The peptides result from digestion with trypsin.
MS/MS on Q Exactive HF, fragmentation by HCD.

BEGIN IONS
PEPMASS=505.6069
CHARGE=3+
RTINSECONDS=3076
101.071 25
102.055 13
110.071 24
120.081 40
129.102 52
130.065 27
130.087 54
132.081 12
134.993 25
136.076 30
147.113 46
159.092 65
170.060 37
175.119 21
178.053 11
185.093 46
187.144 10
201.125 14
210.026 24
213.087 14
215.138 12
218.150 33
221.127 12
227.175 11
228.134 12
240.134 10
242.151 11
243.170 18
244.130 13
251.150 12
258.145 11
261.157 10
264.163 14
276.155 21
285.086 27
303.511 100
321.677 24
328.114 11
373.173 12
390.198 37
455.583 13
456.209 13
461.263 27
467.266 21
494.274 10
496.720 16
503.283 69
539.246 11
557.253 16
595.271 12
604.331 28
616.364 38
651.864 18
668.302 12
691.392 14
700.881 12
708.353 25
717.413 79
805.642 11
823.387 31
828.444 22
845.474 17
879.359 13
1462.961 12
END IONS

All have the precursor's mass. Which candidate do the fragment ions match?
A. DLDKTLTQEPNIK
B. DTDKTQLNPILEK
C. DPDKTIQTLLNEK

Final answer: C, DPDKTIQTLLNEK.

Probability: 99%
Ion assignments:
- y1 +K, 147.113
- y2 +E, 276.155
- y3 +N, 390.198
- y4 +L, 503.283
- y5 +L, 616.364
- y6 +T, 717.413
- y7 +Q, 845.474
- y11^2, 651.864
- y12^3 +P, 467.266
- b2 +DP, 213.087
- b3 +D, 328.114
- b4 +K, 456.209
- b5 +T, 557.253
- y1-H2O, 129.102
- y1-NH3, 130.087
- y2-H2O, 258.145
- y3-NH3, 373.173
- y7-NH3, 828.444
- y12-H2O^2, 691.392
- b5-H2O, 539.246
- a2, 185.093
- immonium Q, 101.071
- immonium E, 102.055